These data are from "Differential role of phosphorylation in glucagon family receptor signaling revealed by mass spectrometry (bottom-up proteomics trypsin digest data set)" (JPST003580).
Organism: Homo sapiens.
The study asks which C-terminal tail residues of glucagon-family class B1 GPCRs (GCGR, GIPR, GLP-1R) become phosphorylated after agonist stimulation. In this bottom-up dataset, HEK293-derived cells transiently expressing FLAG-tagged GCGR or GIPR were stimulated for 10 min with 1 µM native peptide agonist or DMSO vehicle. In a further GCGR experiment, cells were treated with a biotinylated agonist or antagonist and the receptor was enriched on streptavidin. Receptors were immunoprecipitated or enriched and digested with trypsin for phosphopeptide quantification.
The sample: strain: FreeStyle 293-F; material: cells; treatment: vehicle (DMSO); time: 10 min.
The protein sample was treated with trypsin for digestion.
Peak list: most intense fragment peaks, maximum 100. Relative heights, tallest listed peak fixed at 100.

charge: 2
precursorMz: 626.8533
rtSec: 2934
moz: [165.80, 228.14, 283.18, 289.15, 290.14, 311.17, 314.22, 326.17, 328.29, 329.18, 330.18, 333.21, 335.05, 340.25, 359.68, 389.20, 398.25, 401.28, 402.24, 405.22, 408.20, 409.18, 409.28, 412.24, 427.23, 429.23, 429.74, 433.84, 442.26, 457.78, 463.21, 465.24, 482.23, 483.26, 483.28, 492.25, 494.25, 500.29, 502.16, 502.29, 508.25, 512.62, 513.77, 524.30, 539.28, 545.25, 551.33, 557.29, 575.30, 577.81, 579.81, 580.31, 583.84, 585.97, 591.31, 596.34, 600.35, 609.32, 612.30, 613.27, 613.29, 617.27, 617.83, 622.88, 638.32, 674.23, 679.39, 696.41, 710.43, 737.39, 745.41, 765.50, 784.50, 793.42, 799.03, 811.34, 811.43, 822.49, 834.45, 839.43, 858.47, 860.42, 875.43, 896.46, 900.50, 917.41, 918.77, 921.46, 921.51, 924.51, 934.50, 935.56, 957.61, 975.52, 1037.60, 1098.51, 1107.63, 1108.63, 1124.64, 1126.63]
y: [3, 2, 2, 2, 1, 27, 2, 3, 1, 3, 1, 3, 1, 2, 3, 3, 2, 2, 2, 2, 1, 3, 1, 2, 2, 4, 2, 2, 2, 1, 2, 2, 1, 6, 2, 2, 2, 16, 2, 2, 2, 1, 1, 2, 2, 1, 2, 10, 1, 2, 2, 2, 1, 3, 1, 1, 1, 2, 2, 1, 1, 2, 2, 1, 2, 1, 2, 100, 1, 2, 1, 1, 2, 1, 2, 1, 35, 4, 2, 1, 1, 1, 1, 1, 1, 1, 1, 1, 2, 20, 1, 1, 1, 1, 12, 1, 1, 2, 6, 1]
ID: (+57.02)-ASLLDPVPEVR
Match confidence: moderate, 80%
Matched peaks:
y6: 696.41
y7: 811.43
b3-H2O: 311.17
y8: 924.51
y4: 500.29
y9: 1037.60
b5: 557.29
y4-NH3: 483.26
y10: 1124.64
b3: 329.18
LDP internal: 326.17
b5-H2O: 539.28
y6-NH3: 679.39
b4: 442.26
y7-H2O: 793.42